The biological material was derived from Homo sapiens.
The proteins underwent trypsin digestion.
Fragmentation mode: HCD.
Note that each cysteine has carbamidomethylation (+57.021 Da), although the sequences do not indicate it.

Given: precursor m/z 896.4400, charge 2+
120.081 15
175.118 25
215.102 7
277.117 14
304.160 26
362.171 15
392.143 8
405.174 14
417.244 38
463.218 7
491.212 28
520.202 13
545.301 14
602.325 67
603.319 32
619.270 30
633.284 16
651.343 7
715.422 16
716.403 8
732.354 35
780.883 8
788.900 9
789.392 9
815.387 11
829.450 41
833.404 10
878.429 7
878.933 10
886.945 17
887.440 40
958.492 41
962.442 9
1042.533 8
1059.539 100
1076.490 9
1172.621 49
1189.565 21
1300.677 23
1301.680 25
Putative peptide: VDFEQLTENLGQLER as its M+1 isotope (prob. 90%)
Theoretical neutral mass: 1789.8846 Da
Intensity explained: 86%
Cleavages seen: 13 of 14
Taxon: Homo sapiens
Measured neutral mass: 1790.865 Da (M+1 peak)
Annotated peaks: 120.081 is imm. F, 175.118 is y1, 215.102 is b2, 277.117 is int FE, 304.160 is y2, 362.171 is b3, 392.143 is int DFE, 405.174 is int FEQ, 417.244 is y3, 463.218 is a4, 491.212 is b4, 520.202 is int DFEQ, 545.301 is y4, 602.325 is y5, 619.270 is b5, 732.354 is b6, 788.900 is y13²⁺, 815.387 is b7-H2O, 829.450 is y7, 833.404 is b7, 886.945 is precursor-H2O²⁺, 887.440 is precursor-NH3²⁺, 958.492 is y8, 962.442 is b8, 1059.539 is y9, 1076.490 is b9, 1172.621 is y10, 1189.565 is b10, 1300.677 is y11, 1301.680 is y11 isotope